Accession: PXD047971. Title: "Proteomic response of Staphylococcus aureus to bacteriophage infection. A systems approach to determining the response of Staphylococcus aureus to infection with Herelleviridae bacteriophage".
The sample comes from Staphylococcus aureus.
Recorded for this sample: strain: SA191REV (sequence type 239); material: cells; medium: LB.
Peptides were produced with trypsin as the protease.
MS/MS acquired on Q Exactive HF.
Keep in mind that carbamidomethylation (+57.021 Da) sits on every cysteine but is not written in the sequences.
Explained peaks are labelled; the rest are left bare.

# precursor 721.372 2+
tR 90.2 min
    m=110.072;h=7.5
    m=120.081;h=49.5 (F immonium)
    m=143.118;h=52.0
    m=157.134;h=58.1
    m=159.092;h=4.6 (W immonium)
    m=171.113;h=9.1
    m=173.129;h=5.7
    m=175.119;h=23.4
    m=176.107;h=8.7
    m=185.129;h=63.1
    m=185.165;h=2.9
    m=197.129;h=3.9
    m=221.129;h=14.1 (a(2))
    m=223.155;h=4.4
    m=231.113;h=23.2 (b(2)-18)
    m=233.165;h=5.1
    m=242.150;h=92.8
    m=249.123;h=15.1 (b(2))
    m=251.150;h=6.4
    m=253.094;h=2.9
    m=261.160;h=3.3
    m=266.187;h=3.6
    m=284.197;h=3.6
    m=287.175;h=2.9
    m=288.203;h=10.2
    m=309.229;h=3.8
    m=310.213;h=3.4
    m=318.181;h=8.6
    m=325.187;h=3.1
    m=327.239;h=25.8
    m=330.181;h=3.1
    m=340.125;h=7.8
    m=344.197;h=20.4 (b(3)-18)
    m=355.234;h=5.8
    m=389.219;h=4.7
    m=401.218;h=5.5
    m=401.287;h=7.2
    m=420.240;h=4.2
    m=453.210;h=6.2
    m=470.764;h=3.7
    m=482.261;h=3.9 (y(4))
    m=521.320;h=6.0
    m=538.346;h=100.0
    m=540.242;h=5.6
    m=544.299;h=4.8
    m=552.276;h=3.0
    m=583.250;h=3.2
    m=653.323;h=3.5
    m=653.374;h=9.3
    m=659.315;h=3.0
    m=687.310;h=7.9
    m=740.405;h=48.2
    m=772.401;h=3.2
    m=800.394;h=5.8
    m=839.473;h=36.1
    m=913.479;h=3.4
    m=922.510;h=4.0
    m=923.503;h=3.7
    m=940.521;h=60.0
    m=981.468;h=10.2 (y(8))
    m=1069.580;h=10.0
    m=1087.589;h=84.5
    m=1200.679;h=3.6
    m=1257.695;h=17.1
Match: FTIVPSWETYAK
P(correct): 0.90
Modified residues: none; Elemental formula: C70H100N14O19; From protein: Ribosomal protein L11 methyltransferase (prmA, P0A0P5); Organism: Staphylococcus aureus; Neutral mass: 1440.729 Da
Likely also present: ALGIFTVSDHILR, 2+, precursor 721.41. Ions: 175.119 = y(1) | 185.129 = b(2) | 242.150 = b(3) | 288.203 = y(2) | 355.234 = b(4) | 401.287 = y(3) | 538.346 = y(4) | 653.374 = y(5) | 740.405 = y(6) | 839.473 = y(7) | 940.521 = y(8) | 1087.589 = y(9) | 1200.679 = y(10) | 1257.695 = y(11)